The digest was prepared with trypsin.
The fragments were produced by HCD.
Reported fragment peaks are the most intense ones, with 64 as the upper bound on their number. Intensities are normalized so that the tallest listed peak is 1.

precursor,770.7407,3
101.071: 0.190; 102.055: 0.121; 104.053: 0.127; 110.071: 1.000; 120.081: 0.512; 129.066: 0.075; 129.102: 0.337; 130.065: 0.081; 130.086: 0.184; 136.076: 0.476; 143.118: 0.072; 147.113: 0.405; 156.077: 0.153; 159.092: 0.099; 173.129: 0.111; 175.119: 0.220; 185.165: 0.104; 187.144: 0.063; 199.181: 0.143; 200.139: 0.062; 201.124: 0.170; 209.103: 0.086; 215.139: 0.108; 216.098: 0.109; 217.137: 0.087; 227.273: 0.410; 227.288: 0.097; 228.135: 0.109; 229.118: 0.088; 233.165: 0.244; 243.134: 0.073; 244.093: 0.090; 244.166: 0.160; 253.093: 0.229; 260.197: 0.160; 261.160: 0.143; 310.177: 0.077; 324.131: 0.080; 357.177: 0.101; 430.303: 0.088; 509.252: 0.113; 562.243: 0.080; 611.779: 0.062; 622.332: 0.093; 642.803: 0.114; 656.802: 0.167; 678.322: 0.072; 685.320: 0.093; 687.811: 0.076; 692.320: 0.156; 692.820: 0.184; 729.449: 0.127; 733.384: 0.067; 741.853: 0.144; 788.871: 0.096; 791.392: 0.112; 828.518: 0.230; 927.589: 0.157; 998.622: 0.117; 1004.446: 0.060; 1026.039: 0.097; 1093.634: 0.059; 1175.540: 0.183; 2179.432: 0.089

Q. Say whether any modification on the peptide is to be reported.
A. Negative.

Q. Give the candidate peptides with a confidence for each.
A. IFTGHEFLDDHAVVIADGLIK (confidence 99%)

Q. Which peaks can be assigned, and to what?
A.
E immonium	102.055
H immonium	110.071
F immonium	120.081
y1-H2O	129.102
y1-NH3	130.086
y1	147.113
y3^2+	187.144
int(LD-CO)	201.124
int(HA)	209.103
int(LD)	229.118
a2	233.165
int(ADG)	244.093
int(DH)	253.093
y2	260.197
b2	261.160
int(GHE)	324.131
int(IADG)	357.177
y4	430.303
b11^2+	656.802
b12^2+	692.320
b12^2+ iso1	692.820
y7	729.449
b13^2+	741.853
b14^2+	791.392
y8	828.518
y9	927.589
y10	998.622
b10	1175.540

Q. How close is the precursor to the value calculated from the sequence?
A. The m/z calculates to 770.7425, so the error is -2.3 ppm.

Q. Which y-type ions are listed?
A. y1, y2, y3, y4, y7, y8, y9 and y10.

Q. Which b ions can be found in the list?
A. b2, b10, b11, b12, b13 and b14.